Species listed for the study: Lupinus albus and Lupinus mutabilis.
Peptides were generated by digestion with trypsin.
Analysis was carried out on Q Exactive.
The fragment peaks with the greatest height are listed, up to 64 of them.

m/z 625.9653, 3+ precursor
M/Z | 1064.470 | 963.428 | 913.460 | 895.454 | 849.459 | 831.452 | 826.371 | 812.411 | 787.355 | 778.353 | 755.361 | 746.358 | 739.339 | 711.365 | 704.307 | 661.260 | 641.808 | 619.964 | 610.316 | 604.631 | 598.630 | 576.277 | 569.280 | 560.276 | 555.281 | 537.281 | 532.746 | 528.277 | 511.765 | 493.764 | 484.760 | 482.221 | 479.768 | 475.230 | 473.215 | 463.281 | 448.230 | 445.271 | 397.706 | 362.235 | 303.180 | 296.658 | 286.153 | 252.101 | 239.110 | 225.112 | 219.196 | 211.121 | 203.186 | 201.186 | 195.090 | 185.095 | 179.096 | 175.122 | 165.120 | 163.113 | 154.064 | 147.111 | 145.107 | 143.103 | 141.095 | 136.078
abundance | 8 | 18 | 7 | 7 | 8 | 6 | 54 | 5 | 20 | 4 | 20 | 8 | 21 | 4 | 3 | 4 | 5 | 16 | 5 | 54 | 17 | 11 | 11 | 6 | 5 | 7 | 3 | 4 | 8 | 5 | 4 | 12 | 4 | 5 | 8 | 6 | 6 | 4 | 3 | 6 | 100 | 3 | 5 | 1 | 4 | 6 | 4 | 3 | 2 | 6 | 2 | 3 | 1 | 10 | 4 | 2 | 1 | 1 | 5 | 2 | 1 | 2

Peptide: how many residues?
Length: 14 residues.

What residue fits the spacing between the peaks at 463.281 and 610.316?
It works out to 147.035, which fits methionine (M) with oxidation (residue mass 147.035).

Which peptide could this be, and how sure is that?
- [+304.2054]-GTM[+15.9949]TTTHSYTGDQR (confidence 0.99)

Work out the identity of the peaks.
303.180 -> y2 | 604.631 -> parent-64(3+) | 826.371 -> y7 | 739.339 -> y6 | 787.355 -> b12(2+) | 963.428 -> y8 | 619.964 -> parent-18(3+) | 482.221 -> y8(2+) | 576.277 -> y5 | 569.280 -> b8(2+) | 175.122 -> y1 | 473.215 -> y8-18(2+) | 849.459 -> b6-64 | 1064.470 -> y9 | 913.460 -> b6 | 895.454 -> b6-18 | 463.281 -> b2 | 560.276 -> b8-18(2+) | 362.235 -> b1 | 812.411 -> b5 | 610.316 -> b3 | 286.153 -> y2-17 | 475.230 -> y4 | 641.808 -> b9-18(2+) | 778.353 -> b12-18(2+) | 445.271 -> b2-18 | 711.365 -> b4 | 532.746 -> y9(2+) | 136.078 -> imm. Y

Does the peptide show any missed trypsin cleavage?
No missed sites.